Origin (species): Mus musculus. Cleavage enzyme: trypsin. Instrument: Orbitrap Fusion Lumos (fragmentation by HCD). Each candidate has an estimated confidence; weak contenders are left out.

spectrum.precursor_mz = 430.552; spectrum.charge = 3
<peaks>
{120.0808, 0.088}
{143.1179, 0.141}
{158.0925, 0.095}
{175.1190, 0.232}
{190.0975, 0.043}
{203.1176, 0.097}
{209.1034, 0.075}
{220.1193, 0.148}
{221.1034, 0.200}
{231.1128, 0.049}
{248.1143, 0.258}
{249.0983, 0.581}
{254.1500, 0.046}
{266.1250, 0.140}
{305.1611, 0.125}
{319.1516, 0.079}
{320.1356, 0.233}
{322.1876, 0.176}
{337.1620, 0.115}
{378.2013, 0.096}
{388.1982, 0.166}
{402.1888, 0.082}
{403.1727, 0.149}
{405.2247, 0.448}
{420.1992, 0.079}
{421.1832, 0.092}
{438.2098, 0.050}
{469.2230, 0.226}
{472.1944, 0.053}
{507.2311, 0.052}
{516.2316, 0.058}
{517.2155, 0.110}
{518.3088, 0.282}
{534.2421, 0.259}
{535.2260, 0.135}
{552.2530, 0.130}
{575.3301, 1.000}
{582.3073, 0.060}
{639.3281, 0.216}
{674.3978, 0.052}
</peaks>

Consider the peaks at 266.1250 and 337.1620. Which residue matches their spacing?
A gap of 71.0370 fits alanine (A), residue mass 71.0371.

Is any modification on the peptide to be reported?
Affirmative: oxidation on M9.

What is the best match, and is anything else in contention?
{"QHATNVGIM(+15.99)FR": 0.99}

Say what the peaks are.
m/z 175.1190: y1
m/z 322.1876: y2
m/z 469.2230: y3
m/z 582.3073: y4
m/z 639.3281: y5
m/z 266.1250: b2
m/z 337.1620: b3
m/z 438.2098: b4
m/z 552.2530: b5
m/z 158.0925: y1-NH3
m/z 305.1611: y2-NH3
m/z 405.2247: y3-CH4SO
m/z 518.3088: y4-CH4SO
m/z 575.3301: y5-CH4SO
m/z 674.3978: y6-CH4SO
m/z 248.1143: b2-H2O
m/z 249.0983: b2-NH3
m/z 319.1516: b3-H2O
m/z 320.1356: b3-NH3
m/z 420.1992: b4-H2O
m/z 421.1832: b4-NH3
m/z 534.2421: b5-H2O
m/z 535.2260: b5-NH3
m/z 209.1034: internal HA
m/z 120.0808: immonium F

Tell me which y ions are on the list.
y1, y2, y3, y4 and y5.

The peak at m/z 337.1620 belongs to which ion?
What appears at m/z 337.1620 is b3, namely the first 3 residues (QHA), charge 1+.